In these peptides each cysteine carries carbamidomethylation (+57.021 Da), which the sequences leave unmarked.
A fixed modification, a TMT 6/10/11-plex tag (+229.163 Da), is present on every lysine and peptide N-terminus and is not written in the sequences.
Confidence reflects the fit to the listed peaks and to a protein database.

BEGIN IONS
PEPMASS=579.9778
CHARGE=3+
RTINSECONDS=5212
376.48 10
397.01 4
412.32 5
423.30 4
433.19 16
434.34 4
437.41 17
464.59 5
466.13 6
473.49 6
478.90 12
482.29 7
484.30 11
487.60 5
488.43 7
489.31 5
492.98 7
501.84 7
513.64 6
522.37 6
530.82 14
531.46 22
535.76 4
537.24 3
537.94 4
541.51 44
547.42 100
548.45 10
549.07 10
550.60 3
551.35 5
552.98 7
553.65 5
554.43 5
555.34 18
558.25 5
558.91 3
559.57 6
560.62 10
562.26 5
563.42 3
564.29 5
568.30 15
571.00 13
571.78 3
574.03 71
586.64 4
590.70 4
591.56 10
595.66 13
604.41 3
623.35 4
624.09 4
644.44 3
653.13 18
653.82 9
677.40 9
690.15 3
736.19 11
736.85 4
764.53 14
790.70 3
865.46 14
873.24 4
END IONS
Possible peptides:
  S(ph)IIIHTSEDGK (prob. 99%)
Mods: phosphorylation on S1 | Chemical formula: C67[13C]8H127N16[15N]2O26P | Precursor error: +0.0 ppm | Bonds covered: 5 of 10 | Protein's organism: Mus musculus | Measured neutral mass: 1736.912 Da
Ion assignments: 376.48 y1 | 677.40 y4 | 764.53 y5 | 865.46 y6 | 623.35 b3 | 437.41 b5++ | 531.46 b7++ | 412.32 b2-H3PO4 | 478.90 b6-H2O++ | 604.41 b9-H3PO4++ | 433.19 y2 or y6++ | 547.42 prec-H3PO4+++ | 574.03 prec-H2O+++

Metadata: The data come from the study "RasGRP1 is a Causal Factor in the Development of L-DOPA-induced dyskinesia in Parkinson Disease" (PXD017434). Source species: Mus musculus. The sample: material: striatum; treatment: L-DOPA; extract: phosphopeptide enrichment (Fe-NTA). Digestion of the proteins employed trypsin. Spectra were recorded on Orbitrap Fusion using CID fragmentation. Expect fragment mass errors of up to 0.5 m/z.